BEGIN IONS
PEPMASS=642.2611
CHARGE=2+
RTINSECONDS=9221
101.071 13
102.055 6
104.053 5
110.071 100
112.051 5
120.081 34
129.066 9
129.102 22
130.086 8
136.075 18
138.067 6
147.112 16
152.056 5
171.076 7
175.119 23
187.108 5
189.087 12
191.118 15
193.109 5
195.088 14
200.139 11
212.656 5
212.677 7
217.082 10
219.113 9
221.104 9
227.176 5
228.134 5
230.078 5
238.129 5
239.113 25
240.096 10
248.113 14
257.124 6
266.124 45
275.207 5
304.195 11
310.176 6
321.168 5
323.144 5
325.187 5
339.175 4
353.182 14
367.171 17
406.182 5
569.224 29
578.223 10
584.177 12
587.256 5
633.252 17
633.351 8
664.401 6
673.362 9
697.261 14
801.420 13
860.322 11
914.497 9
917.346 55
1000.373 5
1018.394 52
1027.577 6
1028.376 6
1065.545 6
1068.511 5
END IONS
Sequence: AGHTGYLSC(cm)C(cm)R, 99%
Theoretical neutral mass: 1282.5071 Da
Mass error: +0.5 ppm
Matched intensity: 59%
Bond coverage: 7 of 10
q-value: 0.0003
Source protein: Guanine nucleotide-binding protein G(I)/G(S)/G(T) subunit beta-1 (Gnb1, P62874)
Location: 140-150
Measured neutral mass: 1282.508 Da
Stretches of unproven order: A1-G2, S8-C10
Peak assignments: y1 +R = 175.12; y4 +SC(cm)C(cm) = 584.18; y5 +L = 697.26; y6 +Y = 860.32; y7 +G = 917.35; y8 +T = 1018.39; b2 +AG = 129.07; b3 +H = 266.12; b4 +T = 367.17; b6 +GY = 587.26; y8-H2O = 1000.37; y9-H2O^2 = 569.22; b3-H2O = 248.11; b5-H2O = 406.18; a2 = 101.07; a3 = 238.13; a4 = 339.18; precursor-H2O^2 = 633.25; int(GH) = 195.09; int(HT-H2O) = 221.10; int(HT) = 239.11; imm H = 110.07; imm Y = 136.08

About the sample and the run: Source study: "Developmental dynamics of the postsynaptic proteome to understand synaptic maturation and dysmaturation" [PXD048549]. Organisms in this study: Callithrix jacchus and Mus musculus. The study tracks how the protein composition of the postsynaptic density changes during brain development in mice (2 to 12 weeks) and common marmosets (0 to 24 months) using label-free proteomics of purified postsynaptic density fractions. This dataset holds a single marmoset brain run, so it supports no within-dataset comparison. Recorded for this sample: health: normal; time: adult; extract: postsynaptic density fraction. Proteolysis: trypsin. Setup: Q Exactive HF-X, HCD.